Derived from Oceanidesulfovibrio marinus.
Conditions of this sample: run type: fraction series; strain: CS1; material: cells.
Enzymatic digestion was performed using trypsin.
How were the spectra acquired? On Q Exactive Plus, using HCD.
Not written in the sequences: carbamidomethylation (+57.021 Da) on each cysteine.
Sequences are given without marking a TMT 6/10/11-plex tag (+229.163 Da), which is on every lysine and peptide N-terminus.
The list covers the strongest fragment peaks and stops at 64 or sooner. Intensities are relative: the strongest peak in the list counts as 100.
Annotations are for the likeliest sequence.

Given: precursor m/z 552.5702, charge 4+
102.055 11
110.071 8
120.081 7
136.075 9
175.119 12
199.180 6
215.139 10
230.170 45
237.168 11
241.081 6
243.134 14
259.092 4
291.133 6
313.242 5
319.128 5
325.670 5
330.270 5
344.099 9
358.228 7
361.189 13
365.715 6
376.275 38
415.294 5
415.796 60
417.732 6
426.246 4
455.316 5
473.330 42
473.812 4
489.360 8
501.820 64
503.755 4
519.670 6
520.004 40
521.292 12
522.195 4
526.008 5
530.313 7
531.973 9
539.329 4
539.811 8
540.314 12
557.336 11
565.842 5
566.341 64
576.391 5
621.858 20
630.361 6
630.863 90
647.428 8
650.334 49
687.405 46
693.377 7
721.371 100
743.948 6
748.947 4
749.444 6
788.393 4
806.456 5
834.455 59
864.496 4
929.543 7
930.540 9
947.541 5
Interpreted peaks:
| m/z | ion |
|---|---|
| 721.371 | b5 |
| 630.863 | y7²⁺ |
| 501.820 | y5²⁺ |
| 566.341 | y6²⁺ |
| 415.796 | y3²⁺ |
| 834.455 | b6 |
| 650.334 | b4 |
| 687.405 | y8²⁺ |
| 230.170 | intact tag |
| 473.330 | y2 |
| 376.275 | y1 |
| 621.858 | y7-H2O²⁺ |
| 243.134 | internal LE |
| 521.292 | b3 |
| 102.055 | E immonium |
| 557.336 | y6-H2O²⁺ |
| 237.168 | y2²⁺ |
| 215.139 | internal LE-CO |
| 136.075 | Y immonium |
| 358.228 | b2 |
| 530.313 | internal GDK |
| 693.377 | a5 |
| 743.948 | y9²⁺ |
| 241.081 | internal EE-H2O |
| 947.541 | b7 |
| 806.456 | a6 |
| 455.316 | y2-H2O |
| 259.092 | internal EE |
Sequence: GAYEALLEEGDKPK
P(correct): 99%
Runners-up: nothing close
Formula: C91[13C]12H166N19[15N]3O30; Precursor error: +2.9 ppm; Backbone bonds with an ion: 11 of 13; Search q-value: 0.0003; Source protein: Asp/Glu/hydantoin racemase (DQK91_05245, A0A6P1ZKF1); Residues: 154-167; Protein's organism: Oceanidesulfovibrio marinus; Precursor neutral mass: 2206.252 Da